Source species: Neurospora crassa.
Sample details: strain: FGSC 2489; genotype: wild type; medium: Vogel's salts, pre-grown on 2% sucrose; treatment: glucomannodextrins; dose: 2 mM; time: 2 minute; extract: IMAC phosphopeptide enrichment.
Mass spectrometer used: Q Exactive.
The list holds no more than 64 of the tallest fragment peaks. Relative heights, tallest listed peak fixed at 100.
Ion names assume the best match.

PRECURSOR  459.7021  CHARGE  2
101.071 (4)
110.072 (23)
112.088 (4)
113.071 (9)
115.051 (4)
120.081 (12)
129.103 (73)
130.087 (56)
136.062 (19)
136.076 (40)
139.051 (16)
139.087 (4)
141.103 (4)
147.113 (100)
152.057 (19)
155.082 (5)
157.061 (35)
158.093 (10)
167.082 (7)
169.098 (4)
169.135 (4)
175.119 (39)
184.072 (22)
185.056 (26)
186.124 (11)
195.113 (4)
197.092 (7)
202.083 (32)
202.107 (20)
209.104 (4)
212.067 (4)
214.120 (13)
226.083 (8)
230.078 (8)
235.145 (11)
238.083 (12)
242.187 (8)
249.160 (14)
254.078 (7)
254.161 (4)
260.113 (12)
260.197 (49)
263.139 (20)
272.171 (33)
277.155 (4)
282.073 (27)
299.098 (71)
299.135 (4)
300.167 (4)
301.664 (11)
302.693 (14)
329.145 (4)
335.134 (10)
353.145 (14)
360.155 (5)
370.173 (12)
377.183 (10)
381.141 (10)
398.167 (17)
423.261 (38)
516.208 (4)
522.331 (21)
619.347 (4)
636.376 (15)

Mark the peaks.
y1 147.113 | y1-H2O 129.103 | b3-H3PO4 299.098 | y1-NH3 130.087 | y2 260.197 | immonium Y 136.076 | y3 423.261 | b2-H3PO4 185.056 | y4 522.331 | b4-H3PO4 398.167 | y5 636.376 | NVY internal 377.183 | y2-H2O 242.187 | y5-NH3 619.347 | DNV internal 329.145

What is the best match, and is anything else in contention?
S[Phospho]DNVYLK (confidence 0.99)

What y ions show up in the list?
y1, y2, y3, y4 and y5.

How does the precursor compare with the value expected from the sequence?
theoretical_mz=459.7021; error=+0.1 ppm.